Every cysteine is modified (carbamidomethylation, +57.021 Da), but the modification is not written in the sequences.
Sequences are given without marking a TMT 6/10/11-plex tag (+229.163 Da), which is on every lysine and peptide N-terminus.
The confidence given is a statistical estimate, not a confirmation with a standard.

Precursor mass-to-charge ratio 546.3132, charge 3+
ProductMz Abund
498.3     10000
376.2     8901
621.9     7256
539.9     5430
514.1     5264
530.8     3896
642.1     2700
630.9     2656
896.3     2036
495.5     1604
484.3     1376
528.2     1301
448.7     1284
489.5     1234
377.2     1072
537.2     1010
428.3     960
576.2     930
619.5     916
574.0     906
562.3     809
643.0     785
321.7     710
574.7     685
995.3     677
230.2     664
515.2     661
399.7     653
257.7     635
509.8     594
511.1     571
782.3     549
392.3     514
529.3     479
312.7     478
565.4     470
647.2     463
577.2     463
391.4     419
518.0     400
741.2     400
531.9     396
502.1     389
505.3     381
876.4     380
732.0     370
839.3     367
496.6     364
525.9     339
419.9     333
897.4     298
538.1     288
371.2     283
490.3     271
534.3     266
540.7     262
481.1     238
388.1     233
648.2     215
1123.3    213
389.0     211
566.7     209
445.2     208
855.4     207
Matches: {"LIYYGGVQPEIR": 0.99}
Precursor error: -0.6 ppm; Cleavages seen: 6 of 11; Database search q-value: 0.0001; Protein's organism: Mus musculus; Measured neutral mass: 1635.918 Da; Order not shown by the fragments: L1-Y3, P9-R12
Peak assignments: [(498.3, "b7²⁺"), (514.1, "y4"), (642.1, "y5"), (896.3, "b6"), (448.7, "b6²⁺"), (489.5, "b7-H2O²⁺"), (428.3, "y8²⁺ or a2"), (619.5, "b3"), (562.3, "b8²⁺"), (643.0, "y5 isotope"), (995.3, "b7"), (515.2, "y4 isotope"), (399.7, "y7²⁺"), (509.8, "y9²⁺"), (782.3, "b4"), (741.2, "y6"), (839.3, "b5"), (897.4, "b6 isotope"), (371.2, "y6²⁺"), (1123.3, "b8"), (855.4, "y8")]

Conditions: The biological material was derived from Mus musculus. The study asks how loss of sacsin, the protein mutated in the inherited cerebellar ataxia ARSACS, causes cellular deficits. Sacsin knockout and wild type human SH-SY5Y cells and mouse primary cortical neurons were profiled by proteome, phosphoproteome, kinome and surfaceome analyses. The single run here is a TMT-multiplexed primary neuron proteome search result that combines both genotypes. Digestion: trypsin. Fragmentation used: CID. Fragment m/z values are accurate only to about 0.5.